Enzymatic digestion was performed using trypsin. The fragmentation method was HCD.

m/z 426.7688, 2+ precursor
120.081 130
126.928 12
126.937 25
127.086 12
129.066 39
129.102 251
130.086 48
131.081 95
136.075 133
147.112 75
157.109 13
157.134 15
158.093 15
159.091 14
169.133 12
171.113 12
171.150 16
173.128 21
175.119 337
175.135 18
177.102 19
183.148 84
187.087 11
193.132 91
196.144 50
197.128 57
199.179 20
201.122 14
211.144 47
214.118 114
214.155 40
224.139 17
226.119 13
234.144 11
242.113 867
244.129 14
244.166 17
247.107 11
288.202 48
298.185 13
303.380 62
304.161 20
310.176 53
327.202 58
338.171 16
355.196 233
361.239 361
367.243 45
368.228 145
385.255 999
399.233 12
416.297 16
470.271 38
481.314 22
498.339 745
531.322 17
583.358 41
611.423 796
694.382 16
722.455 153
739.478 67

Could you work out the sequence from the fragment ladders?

Charge 2+ and m/z 426.7688 put the neutral mass of the precursor at 851.523 Da.

Here is the y series, read from the C-terminus and starting from water plus a proton (19.018):
y1 175.119: +156.101 = R
y2 288.202: +113.083 = L/I
y3 385.255: +97.053 = P
y4 498.339: +113.084 = L/I
y5 611.423: +113.084 = L/I
y6 739.478: +128.055 = Q
What is left from the last y ion to MH+: 113.05 = A with the terminal +42.01

Reading from the N-terminal end, the b series starts at a proton (1.007):
b(n) 242.113: +241.106 = an unresolved gap
b(n) 355.196: +113.083 = L/I

Answer: the peptide is (ac)-AQLLPIR, with calculated mass 851.523 Da. These steps cannot tell L from I.

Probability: 99%
Fragment annotation: y3+ at 385.255, b2+ at 242.113, y5+ at 611.423, y4+ at 498.339, y1+ at 175.119, b3+ at 355.196, y6-NH3+ at 722.455, y3-NH3+ at 368.228, a2+ at 214.118, int. LP-CO at 183.148, y6+ at 739.478, a3+ at 327.202, y2+ at 288.202, int. LP at 211.144, y3-H2O+ at 367.243, y4-NH3+ at 481.314, b3-NH3+ at 338.171, y1-NH3+ at 158.093, y1-H2O+ at 157.109